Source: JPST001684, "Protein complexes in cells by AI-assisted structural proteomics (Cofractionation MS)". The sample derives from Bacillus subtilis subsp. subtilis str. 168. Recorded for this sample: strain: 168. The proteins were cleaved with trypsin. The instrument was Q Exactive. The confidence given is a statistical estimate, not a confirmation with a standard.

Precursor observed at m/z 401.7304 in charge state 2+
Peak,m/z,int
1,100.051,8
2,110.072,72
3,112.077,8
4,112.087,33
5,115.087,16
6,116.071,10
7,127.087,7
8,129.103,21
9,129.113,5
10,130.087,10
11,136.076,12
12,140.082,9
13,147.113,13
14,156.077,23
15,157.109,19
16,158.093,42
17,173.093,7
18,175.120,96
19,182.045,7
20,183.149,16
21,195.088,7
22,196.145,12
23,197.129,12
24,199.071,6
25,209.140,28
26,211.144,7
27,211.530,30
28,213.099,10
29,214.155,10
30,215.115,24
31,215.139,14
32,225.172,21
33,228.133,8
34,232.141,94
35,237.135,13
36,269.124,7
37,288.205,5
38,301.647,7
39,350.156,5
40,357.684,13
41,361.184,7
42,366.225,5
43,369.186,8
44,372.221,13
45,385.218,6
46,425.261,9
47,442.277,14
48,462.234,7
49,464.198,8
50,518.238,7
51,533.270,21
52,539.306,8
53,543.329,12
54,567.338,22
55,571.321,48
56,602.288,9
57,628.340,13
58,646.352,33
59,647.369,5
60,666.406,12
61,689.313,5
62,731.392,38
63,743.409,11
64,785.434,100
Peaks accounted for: 112.087 Imm-R-NH3, 129.113 a1, 157.109 y1-H2O, 158.093 y1-NH3, 175.120 y1, 215.115 y2-NH3, 232.141 y2, 361.184 y3, 442.277 b4, 462.234 y4, 533.270 y5, 543.329 a5, 571.321 b5, 628.340 b6, 646.352 y6
Interpretation: RLATEGR
Confidence: firm
Runners-up: -
Elemental formula: C32H59N13O11 | Monoisotopic mass: 801.4457 Da | Cleavages seen: 6 of 6 | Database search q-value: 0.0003 | Measured neutral mass: 801.446 Da | Order not shown by the fragments: none